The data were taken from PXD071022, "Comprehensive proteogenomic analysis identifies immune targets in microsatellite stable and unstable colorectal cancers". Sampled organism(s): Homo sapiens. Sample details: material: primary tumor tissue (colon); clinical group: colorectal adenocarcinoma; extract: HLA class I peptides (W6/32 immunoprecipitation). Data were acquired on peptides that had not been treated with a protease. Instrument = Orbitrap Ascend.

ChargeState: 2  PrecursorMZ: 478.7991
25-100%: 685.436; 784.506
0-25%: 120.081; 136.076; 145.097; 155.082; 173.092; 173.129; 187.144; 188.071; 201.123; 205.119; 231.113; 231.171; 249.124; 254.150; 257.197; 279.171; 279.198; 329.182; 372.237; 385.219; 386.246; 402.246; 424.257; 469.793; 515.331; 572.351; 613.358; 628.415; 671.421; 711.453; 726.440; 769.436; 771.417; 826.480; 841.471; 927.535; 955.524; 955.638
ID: ATVGLIRNL 99%
Formula: C42H77N13O12
Calculated monoisotopic mass: 955.5815 Da
Precursor error: +2.3 ppm
Bonds covered: 6 of 8
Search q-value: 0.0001
Source protein: Catenin beta-1 (CTNNB1, P35222)
Taxon: Homo sapiens
Measured neutral mass: 955.584 Da
Order not fixed by the main ion series: A1-T2, N8-L9
Peak annotations: y6 at 685.436, y7 at 784.506, y4 at 515.331, y5 at 628.415, y3 at 402.246, a2 at 145.097, b3-H2O at 254.150, b2 at 173.092, int(TV-CO) at 173.129, int(TV) at 201.123, b4 at 329.182, b5-H2O at 424.257, b2-H2O at 155.082, b7 at 711.453, prec-H2O++ at 469.793, y3-NH3 at 385.219